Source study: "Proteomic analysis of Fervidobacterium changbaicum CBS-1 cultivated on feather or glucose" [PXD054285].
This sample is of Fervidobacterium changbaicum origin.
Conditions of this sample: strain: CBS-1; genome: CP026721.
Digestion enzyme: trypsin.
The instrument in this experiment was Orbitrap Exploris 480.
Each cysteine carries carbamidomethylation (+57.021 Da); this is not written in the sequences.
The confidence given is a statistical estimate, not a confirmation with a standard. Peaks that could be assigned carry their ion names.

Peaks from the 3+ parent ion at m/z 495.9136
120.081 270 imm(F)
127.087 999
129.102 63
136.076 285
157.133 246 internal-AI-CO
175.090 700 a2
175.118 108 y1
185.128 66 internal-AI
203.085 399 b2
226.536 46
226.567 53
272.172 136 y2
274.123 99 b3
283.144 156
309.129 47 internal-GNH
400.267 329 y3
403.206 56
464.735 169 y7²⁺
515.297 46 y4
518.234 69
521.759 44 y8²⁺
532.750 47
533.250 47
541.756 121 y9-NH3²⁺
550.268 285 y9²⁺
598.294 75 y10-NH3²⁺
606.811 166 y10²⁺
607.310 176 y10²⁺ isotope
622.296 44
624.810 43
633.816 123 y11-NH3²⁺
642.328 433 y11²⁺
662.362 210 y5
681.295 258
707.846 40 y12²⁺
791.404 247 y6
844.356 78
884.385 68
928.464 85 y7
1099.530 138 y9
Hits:
1. AMAIGNHEFDKPR 0.99
Chemical formula: C64H100N20O19S | Monoisotopic mass: 1484.7194 Da | Precursor error: -0.3 ppm | Intensity explained: 67% | Bond coverage: 12 of 12 | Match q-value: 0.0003 | Protein match: Bifunctional UDP-sugar hydrolase/5'-nucleotidase (CBS1_01430, A0ABX5QQ00) | Neutral mass: 1484.719 Da | Specificity: one end was not made by the enzyme | Stretches of unproven order: none